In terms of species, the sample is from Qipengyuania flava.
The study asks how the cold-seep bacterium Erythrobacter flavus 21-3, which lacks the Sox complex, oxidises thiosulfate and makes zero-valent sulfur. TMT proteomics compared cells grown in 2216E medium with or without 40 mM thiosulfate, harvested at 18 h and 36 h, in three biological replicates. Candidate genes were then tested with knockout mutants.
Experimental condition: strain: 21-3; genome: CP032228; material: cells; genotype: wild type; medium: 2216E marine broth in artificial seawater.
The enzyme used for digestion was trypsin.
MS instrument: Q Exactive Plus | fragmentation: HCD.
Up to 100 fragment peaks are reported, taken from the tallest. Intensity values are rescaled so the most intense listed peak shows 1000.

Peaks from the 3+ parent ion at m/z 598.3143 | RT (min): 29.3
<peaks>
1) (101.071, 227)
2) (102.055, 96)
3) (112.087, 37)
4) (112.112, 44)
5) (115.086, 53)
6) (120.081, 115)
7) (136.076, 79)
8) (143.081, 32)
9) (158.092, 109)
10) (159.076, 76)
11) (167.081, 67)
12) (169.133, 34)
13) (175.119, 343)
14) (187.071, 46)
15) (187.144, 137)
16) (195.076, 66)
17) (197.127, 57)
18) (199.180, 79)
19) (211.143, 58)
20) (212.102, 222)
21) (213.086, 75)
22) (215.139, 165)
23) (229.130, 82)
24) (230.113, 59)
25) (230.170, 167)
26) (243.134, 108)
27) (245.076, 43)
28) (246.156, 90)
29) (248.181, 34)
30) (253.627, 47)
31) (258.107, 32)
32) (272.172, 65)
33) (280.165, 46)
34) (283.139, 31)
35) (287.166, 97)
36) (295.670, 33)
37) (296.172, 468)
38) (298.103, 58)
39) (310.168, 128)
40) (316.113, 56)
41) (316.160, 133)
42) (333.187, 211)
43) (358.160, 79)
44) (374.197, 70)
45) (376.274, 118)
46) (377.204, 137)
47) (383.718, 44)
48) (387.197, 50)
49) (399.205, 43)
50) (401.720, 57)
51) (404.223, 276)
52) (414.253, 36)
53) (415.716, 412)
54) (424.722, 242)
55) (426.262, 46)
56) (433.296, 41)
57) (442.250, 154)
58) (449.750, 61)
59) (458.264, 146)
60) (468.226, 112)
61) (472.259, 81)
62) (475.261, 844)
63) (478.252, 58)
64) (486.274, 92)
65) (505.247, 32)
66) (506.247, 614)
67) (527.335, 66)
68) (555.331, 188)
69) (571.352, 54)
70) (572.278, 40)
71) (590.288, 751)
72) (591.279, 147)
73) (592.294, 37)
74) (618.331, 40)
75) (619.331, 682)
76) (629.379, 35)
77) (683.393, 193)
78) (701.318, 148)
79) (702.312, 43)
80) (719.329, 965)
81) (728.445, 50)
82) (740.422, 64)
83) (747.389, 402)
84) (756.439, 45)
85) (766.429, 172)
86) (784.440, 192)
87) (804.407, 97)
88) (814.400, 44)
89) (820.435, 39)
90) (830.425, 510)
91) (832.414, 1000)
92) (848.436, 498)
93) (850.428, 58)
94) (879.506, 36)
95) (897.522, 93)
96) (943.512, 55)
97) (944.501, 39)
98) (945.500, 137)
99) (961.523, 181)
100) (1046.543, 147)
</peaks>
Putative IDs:
  [TMT6plex]-M[Oxidation]EIQTLLEDAASAR	0.99
Mods: a TMT 6/10/11-plex tag on the N-terminus and oxidation on M1
Calculated mass: 1791.9240 Da
Precursor error: -1.6 ppm
Explained intensity: 73%
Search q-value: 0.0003
Residues whose order the peaks leave open: none
Ion assignments: imm Q at 101.071; imm E at 102.055; imm R-NH3 at 112.087; internal AA-CO at 115.086; internal AA at 143.081; y1-NH3 at 158.092; internal AS at 159.076; y1 at 175.119; internal DA at 187.071; internal TL-CO at 187.144; internal TL-H2O at 197.127; internal QT-H2O at 212.102; internal TL at 215.139; y2-NH3 at 229.130; internal QT at 230.113; cleaved tag at 230.170; internal EI at 243.134; internal ED at 245.076; y2 at 246.156; internal DAA at 258.107; internal EDA-H2O at 298.103; internal EDA at 316.113; y3-NH3 at 316.160; y3 at 333.187; internal LED at 358.160; b1 at 377.204; y4-NH3 at 387.197; y4 at 404.223; b2-CH4SO at 442.250; y5 at 475.261; a2 at 478.252; b2 at 506.247; b3-CH4SO at 555.331; y6-H2O at 572.278; y6 at 590.288; b3 at 619.331; b4-CH4SO at 683.393; y7-H2O at 701.318; y7 at 719.329; b4 at 747.389; b5-CH4SO at 784.440; y8-H2O at 814.400; b5-H2O at 830.425; y8 at 832.414; b5 at 848.436; b6-CH4SO at 897.522; b6-H2O at 943.512; b6-NH3 at 944.501; y9 at 945.500; b6 at 961.523; y10 at 1046.543